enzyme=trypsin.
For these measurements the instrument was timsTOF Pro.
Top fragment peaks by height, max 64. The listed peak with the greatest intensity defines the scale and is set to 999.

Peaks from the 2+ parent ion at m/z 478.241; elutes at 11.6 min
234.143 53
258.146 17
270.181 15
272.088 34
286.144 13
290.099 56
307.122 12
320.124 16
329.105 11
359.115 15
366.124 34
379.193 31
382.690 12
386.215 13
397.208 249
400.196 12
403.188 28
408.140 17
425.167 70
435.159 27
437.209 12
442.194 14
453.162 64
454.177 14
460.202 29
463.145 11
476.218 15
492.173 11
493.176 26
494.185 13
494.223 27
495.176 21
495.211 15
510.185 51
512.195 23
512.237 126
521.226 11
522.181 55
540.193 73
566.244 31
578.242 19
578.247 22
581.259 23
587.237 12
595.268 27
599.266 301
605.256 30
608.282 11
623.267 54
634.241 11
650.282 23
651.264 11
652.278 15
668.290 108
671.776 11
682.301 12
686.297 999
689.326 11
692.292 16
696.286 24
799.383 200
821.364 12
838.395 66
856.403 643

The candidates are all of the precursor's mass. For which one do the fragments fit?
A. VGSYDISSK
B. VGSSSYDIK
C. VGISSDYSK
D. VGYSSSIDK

Which one? C, VGISSDYSK.

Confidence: 99%
Marked peaks: 234.143 = y2, 397.208 = y3, 512.237 = y4, 599.266 = y5, 686.297 = y6, 799.383 = y7, 400.196 = y7^2, 856.403 = y8, 270.181 = b3, 379.193 = y3-H2O, 494.223 = y4-H2O, 495.211 = y4-NH3, 581.259 = y5-H2O, 668.290 = y6-H2O, 838.395 = y8-H2O, 258.146 = internal GIS, 272.088 = internal SSD-H2O, 290.099 = internal SSD, 453.162 = internal SSDY